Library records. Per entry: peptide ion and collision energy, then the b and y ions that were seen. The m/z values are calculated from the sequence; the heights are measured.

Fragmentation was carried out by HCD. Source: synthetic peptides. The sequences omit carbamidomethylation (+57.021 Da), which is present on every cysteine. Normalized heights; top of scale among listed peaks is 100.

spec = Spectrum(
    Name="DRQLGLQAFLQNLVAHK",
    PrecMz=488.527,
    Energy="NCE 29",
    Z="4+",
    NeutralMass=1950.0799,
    moz=np.array([147.113,257.143,272.135,284.172,285.653,342.195,355.209,357.210,400.194,405.235,406.225,423.575,441.743,454.277,461.270,461.777,513.278,515.277,535.311,567.361,570.299,570.830,571.819,634.859,635.849,681.404,683.383,691.401,719.912,809.463,811.442,882.479,922.547,1029.548,1069.615,1140.652]),
    i=np.array([6,2,3,9,10,10,16,3,21,6,5,2,6,16,2,22,12,2,28,7,100,46,8,19,5,18,39,3,4,17,6,4,10,1,4,2]),
    assignment=["y1","b4++","b2","y2","b5++","b6++","y3","y9+++","b3","y7++","b7++","y11+++","b8++","y4","y12+++","y8++","b4","b9++","y9++","y5","b5","y10++","b10++","y11++","b11++","y6","b6","y12++","y13++","y7","b7","b8","y8","b9","y9","y10"]
)

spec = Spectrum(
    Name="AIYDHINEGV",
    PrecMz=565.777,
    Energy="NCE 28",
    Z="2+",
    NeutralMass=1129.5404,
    moz=np.array([118.086,175.108,185.128,304.150,348.192,418.193,473.717,478.727,507.238,600.278,668.336,713.362,783.363,827.405,946.427,956.447,1013.469,1059.510]),
    i=np.array([28,38,45,4,3,4,2,5,4,15,8,20,10,30,100,43,42,3]),
    assignment=["y1","y2","b2","y3","b3","y4","y8++","b8++","b9++","b5","y6","b6","y7","b7","y8","b8","b9","y9"]
)

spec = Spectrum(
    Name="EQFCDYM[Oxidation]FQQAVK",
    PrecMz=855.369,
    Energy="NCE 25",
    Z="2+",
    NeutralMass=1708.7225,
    moz=np.array([147.113,246.181,258.108,317.218,405.177,445.277,565.208,573.336,653.284,680.234,720.404,726.818,790.847,843.298,867.439,990.333,1030.503,1137.402,1145.530,1265.460,1305.560,1393.519,1452.629,1464.556,1563.624]),
    i=np.array([60,29,72,44,16,44,4,32,32,7,66,76,6,5,68,8,62,6,97,5,100,2,88,6,5]),
    assignment=["y1","y2","b2","y3","b3","y4","b4","y5","y10++","b5","y6","y11++","y12++","b6","y7","b7","y8","b8","y9","b9","y10","b10","y11","b11","b12"]
)

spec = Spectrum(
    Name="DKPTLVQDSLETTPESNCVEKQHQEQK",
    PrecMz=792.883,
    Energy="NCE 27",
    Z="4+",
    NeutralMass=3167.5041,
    moz=np.array([244.129,275.171,492.753,555.314,580.937,614.620,654.382,669.331,757.854,822.376,870.902,897.468,921.426,922.440,971.950,984.500,1036.471,1054.528,1097.584,1226.626]),
    i=np.array([9,3,3,6,18,3,6,6,12,6,100,6,15,9,24,12,15,3,6,6]),
    assignment=["b2","y2","b9++","b5","y14+++","y15+++","b6","y5","y12++","y13++","y14++","b8","y15++","b24+++","y16++","b9","y17++","y8","b10","b11"]
)

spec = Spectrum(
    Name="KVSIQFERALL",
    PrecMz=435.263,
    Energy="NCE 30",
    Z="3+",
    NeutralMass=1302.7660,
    moz=np.array([132.102,228.171,245.186,278.676,315.203,374.721,428.287,472.324,494.782,495.293,530.301,556.345,586.843,601.367,703.414,748.435,876.494,1059.595]),
    i=np.array([62,15,6,5,15,4,56,28,17,9,37,15,21,48,2,100,2,1]),
    assignment=["y1","b2","y2","b5++","b3","y6++","b4","y4","b8++","y8++","b9++","b5","b10++","y5","b6","y6","y7","b9"]
)

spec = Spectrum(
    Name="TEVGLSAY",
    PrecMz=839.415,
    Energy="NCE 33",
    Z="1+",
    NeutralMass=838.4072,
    moz=np.array([182.081,231.098,253.118,330.166,340.150,387.187,500.271,587.304]),
    i=np.array([28,100,17,22,15,51,15,9]),
    assignment=["y1","b2","y2","b3","y3","b4","b5","b6"]
)

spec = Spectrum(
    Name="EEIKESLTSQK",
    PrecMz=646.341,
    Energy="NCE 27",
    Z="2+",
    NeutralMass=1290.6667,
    moz=np.array([147.113,259.092,362.203,460.756,463.251,517.298,629.314,663.367,792.410,920.505,1033.589]),
    i=np.array([29,57,29,29,29,100,14,43,71,57,14]),
    assignment=["y1","b2","y3","y8++","y4","y9++","b5","y6","y7","y8","y9"]
)

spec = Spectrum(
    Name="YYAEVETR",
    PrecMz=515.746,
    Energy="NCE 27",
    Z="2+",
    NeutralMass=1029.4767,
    moz=np.array([175.119,276.167,327.134,398.171,405.209,434.214,504.278,527.214,633.320,704.357,867.421]),
    i=np.array([1,6,21,5,6,2,13,1,19,100,19]),
    assignment=["y1","y2","b2","b3","y3","y7++","y4","b4","y5","y6","y7"]
)